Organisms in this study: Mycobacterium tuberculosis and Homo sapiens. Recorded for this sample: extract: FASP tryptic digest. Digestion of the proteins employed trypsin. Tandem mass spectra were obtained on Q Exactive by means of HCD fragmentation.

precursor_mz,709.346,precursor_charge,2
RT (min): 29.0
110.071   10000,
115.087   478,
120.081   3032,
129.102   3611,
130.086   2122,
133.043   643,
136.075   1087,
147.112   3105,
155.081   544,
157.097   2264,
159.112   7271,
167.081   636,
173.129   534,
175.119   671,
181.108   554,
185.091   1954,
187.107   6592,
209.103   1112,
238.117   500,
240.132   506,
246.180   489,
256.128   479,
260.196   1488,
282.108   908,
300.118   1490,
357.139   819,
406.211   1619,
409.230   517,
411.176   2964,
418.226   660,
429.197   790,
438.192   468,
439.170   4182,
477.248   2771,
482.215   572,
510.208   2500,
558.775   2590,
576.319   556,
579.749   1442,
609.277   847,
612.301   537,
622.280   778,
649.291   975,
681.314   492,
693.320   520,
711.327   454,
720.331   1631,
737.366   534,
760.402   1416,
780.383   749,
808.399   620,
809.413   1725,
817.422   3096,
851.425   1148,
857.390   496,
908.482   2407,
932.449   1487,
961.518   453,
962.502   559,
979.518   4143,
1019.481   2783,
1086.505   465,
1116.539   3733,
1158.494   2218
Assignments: 147.112 = y1 +K | 260.196 = y2 +L | 809.413 = y6 | 908.482 = y7 +V | 979.518 = y8 +A | 439.170 = b4 | 510.208 = b5 +A | 609.277 = b6 +V | 1158.494 = b10 | 579.749 = b10²⁺ | 129.102 = y1-H2O | 130.086 = y1-NH3 | 411.176 = a4 | 482.215 = a5 | 110.071 = imm H | 120.081 = imm F | 136.075 = imm Y
Sequence: GN[-17.0265]FHAVYRDDLK
Reliability: 0.35
Also possible: something unlisted, probability 0.65
Measured neutral mass: 1416.677 Da